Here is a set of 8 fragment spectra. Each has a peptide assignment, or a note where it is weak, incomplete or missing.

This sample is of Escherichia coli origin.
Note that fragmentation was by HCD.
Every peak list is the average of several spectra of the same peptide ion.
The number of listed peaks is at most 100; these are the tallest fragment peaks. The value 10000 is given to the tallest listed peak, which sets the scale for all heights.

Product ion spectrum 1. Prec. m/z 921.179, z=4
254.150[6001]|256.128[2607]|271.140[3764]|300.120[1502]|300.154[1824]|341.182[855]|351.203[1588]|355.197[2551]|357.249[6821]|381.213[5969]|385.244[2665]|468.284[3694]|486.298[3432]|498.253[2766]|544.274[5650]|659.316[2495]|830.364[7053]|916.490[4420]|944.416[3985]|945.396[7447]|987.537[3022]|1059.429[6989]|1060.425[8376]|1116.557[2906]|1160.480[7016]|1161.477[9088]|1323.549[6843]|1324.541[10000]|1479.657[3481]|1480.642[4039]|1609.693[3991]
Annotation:
381.213	y3 +YAK
544.274	y4 +Y
659.316	y5 +D
830.364	y7 +GN
945.396	y8 +N(deam)
1060.425	y9 +D
1161.477	y10 +T
1324.541	y11 +Y
1480.642	y13 +GV
1609.693	y14 +E
385.244	b4
486.298	b5 +T
916.490	b9
987.537	b10 +A
254.150	b3-H2O
468.284	b5-H2O
357.249	a4
256.128	int(PAS)
300.154	int(IEG)
498.253	int(PASIE)
Shortlist:
* LTGITLSTEAATDTGGTNPASIEGVYTDN(deam)GNDYYAK - good

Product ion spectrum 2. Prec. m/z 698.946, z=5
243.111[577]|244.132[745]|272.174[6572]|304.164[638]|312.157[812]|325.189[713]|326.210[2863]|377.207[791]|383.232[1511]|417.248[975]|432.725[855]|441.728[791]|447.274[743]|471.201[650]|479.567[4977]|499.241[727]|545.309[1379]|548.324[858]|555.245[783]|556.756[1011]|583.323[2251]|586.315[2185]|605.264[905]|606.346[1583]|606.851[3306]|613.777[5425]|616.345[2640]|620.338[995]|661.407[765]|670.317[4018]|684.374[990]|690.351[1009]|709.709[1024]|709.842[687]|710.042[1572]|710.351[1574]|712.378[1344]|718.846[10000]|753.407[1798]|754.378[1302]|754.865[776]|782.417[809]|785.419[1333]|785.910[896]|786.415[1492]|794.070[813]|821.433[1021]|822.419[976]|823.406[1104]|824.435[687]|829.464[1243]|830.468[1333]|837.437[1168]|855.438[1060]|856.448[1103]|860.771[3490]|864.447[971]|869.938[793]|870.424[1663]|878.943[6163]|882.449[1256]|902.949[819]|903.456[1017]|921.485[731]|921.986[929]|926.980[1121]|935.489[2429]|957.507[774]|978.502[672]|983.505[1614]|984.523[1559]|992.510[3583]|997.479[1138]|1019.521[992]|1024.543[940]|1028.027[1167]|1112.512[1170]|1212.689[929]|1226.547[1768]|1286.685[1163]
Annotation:
304.164	y2 +ER
417.248	y3 +L
545.309	y4 +Q
616.345	y5 +A
753.407	y6 +H
377.207	y6^2
882.449	y7 +E
441.728	y7^2
997.479	y8 +D
499.241	y8^2
1112.512	y9 +D
556.756	y9^2
1226.547	y10 +N
613.777	y10^2
670.317	y11^2 +L
718.846	y12^2 +P
479.567	y12^3
447.274	b4
548.324	b5 +T
661.407	b6 +I
1024.543	b9 +YAE
1286.685	b11 +YV
712.378	b12^2 +H
785.910	b13^2 +F
821.433	b14^2 +A
878.943	b15^2 +D
935.489	b16^2 +L
992.510	b17^2 +N
1028.027	b18^2 +A
870.424	b23^3
864.447	y7-H2O
432.725	y7-H2O^2
605.264	y10-NH3^2
709.842	y12-H2O^2
869.938	b15-H2O^2
983.505	b17-H2O^2
1019.521	b18-NH3^2
325.189	int(PLN)
471.201	int(HFAD)
555.245	int(PLNDD)
786.415	b13^2+i
Shortlist:
* LPVHTIYAEYVHFADLNAPLNDDEHAQLER - firm

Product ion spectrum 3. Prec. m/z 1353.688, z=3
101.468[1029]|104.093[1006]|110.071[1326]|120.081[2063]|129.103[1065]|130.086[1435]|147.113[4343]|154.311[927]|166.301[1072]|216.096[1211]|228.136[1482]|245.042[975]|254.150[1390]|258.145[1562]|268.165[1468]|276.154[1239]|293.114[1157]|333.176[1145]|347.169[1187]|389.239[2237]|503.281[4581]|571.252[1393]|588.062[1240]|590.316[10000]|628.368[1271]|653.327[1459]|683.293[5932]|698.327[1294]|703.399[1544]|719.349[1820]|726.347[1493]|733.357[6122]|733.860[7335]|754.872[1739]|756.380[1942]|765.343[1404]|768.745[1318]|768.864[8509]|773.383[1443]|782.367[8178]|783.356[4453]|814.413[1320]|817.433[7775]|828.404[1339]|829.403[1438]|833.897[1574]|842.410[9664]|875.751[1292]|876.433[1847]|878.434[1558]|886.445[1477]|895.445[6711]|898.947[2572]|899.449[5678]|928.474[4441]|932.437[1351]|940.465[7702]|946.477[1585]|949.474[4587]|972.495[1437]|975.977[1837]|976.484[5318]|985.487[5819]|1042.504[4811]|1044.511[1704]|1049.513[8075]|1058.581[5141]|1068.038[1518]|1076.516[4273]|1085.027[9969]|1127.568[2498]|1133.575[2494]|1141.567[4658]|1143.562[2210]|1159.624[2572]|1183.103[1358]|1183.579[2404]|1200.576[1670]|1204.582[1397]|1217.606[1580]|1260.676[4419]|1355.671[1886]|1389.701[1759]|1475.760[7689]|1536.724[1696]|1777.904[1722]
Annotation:
147.113	y1 +K
276.154	y2 +E
389.239	y3 +L
503.281	y4 +N
590.316	y5 +S
703.399	y6 +L
817.433	y7 +N
1058.581	y9 +LQ
1159.624	y10 +T
1260.676	y11 +T
1389.701	y12 +Q(deam)
1777.904	y16
683.293	b6
782.367	b7 +V
895.445	b8 +L
1042.504	b9 +F
1143.562	b10 +T
1200.576	b11 +G
733.357	b13^2 +HQ
1536.724	b14 +A
768.864	b14^2
842.410	b15^2 +F
898.947	b16^2 +L
949.474	b17^2 +T
1049.513	b19^2 +AE
1085.027	b20^2 +A
1141.567	b21^2 +L
129.103	y1-H2O
130.086	y1-NH3
258.145	y2-H2O
928.474	y8-NH3
972.495	y18-H2O^2
254.150	b3-H2O
765.343	b7-NH3
878.434	b8-NH3
1183.579	b11-NH3
833.897	b15-NH3^2
940.465	b17-H2O^2
975.977	b18-H2O^2
976.484	b18-NH3^2
1076.516	b20-NH3^2
1183.103	b22-H2O^2
228.136	int(NL)
347.169	int(QAF)
110.071	imm. H
120.081	imm. F
733.860	b13^2+i
Shortlist:
* LSAC(cam)HNVLFTGHQAFLTAEALTSISQ(deam)TTLQNLSNLEK - fair
* LSAC(cam)HNVLFTGHQAFLTAEALTSISQTTLQN(deam)LSNLEK - speculative
Positional isomers that this scan does not fully resolve.

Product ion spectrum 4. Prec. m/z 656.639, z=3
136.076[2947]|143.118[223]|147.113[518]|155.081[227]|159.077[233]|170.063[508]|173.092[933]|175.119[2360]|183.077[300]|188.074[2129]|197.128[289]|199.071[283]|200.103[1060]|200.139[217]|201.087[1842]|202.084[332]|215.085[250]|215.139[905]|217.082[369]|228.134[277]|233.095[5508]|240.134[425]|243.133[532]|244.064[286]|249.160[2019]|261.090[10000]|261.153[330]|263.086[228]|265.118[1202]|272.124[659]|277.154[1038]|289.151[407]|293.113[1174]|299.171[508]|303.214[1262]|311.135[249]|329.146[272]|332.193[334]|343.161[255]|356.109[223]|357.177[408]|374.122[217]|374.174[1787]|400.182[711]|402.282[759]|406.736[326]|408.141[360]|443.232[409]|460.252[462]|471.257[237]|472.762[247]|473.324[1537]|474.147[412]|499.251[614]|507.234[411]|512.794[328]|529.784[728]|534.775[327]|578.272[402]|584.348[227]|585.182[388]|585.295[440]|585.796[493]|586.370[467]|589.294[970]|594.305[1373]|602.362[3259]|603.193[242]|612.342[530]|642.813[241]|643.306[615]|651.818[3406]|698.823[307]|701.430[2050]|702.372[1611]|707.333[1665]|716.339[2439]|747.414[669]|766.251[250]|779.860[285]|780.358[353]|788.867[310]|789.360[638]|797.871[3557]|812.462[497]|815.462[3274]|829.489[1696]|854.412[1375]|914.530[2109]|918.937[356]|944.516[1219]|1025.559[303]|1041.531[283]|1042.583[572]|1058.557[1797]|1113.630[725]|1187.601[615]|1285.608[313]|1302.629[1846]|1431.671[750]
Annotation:
175.119	y1 +R
303.214	y2 +K
402.282	y3 +V
473.324	y4 +A
602.362	y5 +E
701.430	y6 +V
829.489	y7 +Q
944.516	y8 +D
472.762	y8^2
1058.557	y9 +N
529.784	y9^2
1187.601	y10 +E
594.305	y10^2
1302.629	y11 +N(deam)
651.818	y11^2
1431.671	y12 +E
716.339	y12^2
797.871	y13^2 +Y
854.412	y14^2 +I
918.937	y15^2 +E
261.090	b2 +ME
374.174	b3 +I
584.348	y5-H2O
812.462	y7-NH3
406.736	y7-NH3^2
1041.531	y9-NH3
585.295	y10-H2O^2
585.796	y10-NH3^2
1285.608	y11-NH3
642.813	y11-H2O^2
643.306	y11-NH3^2
707.333	y12-H2O^2
788.867	y13-H2O^2
789.360	y13-NH3^2
233.095	a2
173.092	int(EA-CO)
183.077	int(EA-H2O)
200.139	int(QV-CO)
201.087	int(EA)
215.139	int(EI-CO)
228.134	int(QV)
243.133	int(EI)
249.160	int(IY-CO)
265.118	int(YE-CO)
277.154	int(IY)
293.113	int(YE)
343.161	int(DQV)
356.109	int(EN(deam)E-H2O)
357.177	int(QVE)
374.122	int(EN(deam)E)
408.141	int(YEN(deam))
474.147	int(N(deam)END)
136.076	imm. Y
Shortlist:
* MEIYEN(deam)ENDQVEAVKR - firm

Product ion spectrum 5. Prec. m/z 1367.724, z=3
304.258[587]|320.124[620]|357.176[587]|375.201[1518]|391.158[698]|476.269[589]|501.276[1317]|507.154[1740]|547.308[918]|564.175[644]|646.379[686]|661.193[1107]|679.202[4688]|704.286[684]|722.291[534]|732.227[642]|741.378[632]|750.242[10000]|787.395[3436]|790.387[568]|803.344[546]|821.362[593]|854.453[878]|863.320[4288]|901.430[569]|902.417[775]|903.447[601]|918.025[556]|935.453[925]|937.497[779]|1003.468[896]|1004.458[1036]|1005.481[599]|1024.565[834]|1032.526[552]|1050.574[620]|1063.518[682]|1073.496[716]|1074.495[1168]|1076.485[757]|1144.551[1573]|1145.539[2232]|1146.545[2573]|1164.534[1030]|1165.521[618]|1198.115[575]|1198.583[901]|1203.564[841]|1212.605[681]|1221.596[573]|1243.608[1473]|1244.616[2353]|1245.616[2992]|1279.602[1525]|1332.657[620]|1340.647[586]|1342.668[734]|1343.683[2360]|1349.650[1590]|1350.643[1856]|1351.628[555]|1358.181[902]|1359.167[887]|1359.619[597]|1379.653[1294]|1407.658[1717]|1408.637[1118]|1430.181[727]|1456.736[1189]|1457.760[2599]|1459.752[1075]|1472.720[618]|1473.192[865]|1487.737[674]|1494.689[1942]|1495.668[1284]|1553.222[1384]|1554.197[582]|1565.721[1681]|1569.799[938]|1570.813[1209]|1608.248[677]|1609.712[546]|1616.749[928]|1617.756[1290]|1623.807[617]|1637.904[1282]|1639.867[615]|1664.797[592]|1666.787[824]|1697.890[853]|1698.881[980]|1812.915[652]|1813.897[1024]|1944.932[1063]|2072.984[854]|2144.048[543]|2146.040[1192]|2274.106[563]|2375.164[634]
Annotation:
375.201	y3 +AER
935.453	y9
1063.518	y10 +Q
1164.534	y11 +T
1279.602	y12 +D
1350.643	y13 +A
1407.658	y14 +G
1494.689	y15 +S
1565.721	y16 +A
1664.797	y17 +V
1944.932	y37^2
1637.904	b15
1024.565	b19^2
357.176	y3-H2O
1146.545	y11-H2O
1332.657	y13-H2O
1076.485	y21-NH3^2
1165.521	y11+i
1351.628	y13+i
1495.668	y15+i
Shortlist:
* LVLLVQAVNPEFKADPVVDIYLVASGADTQSAAM(ox)ALAER - good

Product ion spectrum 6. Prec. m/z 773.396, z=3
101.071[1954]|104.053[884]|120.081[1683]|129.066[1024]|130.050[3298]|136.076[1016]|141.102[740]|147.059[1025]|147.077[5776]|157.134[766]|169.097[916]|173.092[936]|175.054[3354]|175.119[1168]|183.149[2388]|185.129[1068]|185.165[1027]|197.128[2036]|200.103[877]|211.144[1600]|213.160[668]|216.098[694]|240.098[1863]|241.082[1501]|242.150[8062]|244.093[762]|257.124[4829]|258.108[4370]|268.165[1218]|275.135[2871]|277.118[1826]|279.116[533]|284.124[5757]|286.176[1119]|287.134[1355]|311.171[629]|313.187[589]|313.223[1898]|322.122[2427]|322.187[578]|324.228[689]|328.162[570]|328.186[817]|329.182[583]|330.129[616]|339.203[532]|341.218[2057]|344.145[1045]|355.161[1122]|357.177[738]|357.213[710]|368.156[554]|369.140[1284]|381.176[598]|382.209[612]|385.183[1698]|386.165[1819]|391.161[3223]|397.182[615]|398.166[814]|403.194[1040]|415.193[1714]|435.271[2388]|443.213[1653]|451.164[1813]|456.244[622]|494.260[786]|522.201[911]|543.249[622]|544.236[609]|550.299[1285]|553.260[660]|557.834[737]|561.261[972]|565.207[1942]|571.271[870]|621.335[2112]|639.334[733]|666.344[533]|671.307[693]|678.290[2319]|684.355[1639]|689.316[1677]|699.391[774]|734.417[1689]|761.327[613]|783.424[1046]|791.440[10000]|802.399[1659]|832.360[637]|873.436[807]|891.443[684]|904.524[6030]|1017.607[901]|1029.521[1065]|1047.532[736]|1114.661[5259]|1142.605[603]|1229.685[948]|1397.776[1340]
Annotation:
175.119	y1 +R
322.187	y2 +F
435.271	y3 +L
550.299	y4 +D
621.335	y5 +A
311.171	y5^2
734.417	y6 +L
791.440	y7 +G
904.524	y8 +L
1017.607	y9 +I
1114.661	y10 +P
557.834	y10^2
1229.685	y11 +D
1397.776	y13 +PA
699.391	y13^2
832.360	b7-H2O
242.150	int(GLA)
268.165	int(ITA-H2O)
284.124	int(PAD)
286.176	int(ITA)
324.228	int(PIL)
355.161	int(APAD)
357.177	int(GLAD)
357.213	int(ITAA)
381.176	int(PADP)
494.260	int(PADPI)
104.053	imm. M
120.081	imm. F
Shortlist:
* (ac)-MFEN(deam)ITAAPADPILGLADLFR - firm

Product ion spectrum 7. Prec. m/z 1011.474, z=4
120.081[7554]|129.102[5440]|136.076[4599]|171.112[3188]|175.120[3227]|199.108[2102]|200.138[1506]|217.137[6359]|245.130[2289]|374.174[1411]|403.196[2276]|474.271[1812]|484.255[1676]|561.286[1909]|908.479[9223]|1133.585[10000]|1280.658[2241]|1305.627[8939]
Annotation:
561.286	y5
908.479	y8 +PLH
1133.585	y10 +PQ
1280.658	y11 +F
1305.627	y23^2
245.130	b2 +MI
374.174	b3 +E
129.102	y1-H2O
217.137	a2
171.112	int(IG)
199.108	int(PT)
403.196	int(PTFG)
120.081	imm. F
136.076	imm. Y
Shortlist:
* MIEAC(cam)DEN(deam)TIGVVPTFGVTYTGNYEFPQPLHDALDK - tentative

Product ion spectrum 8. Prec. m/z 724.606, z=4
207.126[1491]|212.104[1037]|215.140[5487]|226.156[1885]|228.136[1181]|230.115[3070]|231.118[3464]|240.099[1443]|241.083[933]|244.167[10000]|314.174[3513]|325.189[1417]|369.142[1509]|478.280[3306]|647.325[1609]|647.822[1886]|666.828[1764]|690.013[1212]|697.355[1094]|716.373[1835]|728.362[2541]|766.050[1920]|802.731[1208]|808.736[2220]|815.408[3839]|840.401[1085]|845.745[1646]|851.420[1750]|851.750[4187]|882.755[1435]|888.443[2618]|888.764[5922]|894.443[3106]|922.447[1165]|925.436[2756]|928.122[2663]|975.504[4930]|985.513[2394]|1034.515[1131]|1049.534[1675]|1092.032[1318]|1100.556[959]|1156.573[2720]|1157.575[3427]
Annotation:
244.167	y2 +PK
478.280	y4 +PH
815.408	y7 +SSY
985.513	y9 +GL
1100.556	y10 +N(deam)
1157.575	y11 +G
647.822	y12^2 +H
697.355	y13^2 +V
1034.515	y18^2
690.013	y18^3
1092.032	y19^2 +D
766.050	y20^3 +L
808.736	y21^3 +Q
851.750	y22^3 +E
894.443	y23^3 +Q
928.122	y24^3 +T
215.140	b2 +LT
226.156	y2-H2O
325.189	b3-H2O
925.436	b8-NH3
212.104	int(TQ-H2O)
230.115	int(TQ)
Shortlist:
* LTQEQLDNFRQEVHGN(deam)GLSSYPHPK - firm